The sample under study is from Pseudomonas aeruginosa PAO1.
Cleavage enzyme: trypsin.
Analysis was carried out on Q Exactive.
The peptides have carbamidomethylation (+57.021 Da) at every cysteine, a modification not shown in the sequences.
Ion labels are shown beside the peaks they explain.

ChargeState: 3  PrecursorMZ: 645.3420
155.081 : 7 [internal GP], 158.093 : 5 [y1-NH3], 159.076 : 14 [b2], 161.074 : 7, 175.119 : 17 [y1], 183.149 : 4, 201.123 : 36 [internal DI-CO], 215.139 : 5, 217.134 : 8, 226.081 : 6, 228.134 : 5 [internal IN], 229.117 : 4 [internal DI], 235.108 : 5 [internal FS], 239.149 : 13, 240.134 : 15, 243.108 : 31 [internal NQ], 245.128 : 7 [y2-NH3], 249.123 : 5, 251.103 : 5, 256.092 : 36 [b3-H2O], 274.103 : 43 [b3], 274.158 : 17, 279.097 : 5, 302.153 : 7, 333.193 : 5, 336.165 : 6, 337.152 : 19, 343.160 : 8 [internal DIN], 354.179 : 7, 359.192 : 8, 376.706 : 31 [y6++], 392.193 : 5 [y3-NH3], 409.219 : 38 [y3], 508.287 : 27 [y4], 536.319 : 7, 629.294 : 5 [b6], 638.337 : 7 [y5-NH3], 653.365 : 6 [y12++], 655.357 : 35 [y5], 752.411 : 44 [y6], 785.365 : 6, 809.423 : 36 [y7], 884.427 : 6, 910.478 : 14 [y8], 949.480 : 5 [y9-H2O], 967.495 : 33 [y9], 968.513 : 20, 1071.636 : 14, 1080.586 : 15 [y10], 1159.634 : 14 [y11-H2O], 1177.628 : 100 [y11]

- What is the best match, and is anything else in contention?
  ASDINQKPIGTGPFVFSR [99%]

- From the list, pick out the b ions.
  b2, b3 and b6.

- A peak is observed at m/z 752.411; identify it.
  Identity of m/z 752.411: y6 - the last 6 residues (PFVFSR), charge 1+.

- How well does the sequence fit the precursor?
  The theoretical m/z is 645.3425, which gives an error of -0.8 ppm.

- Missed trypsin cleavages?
  Zero.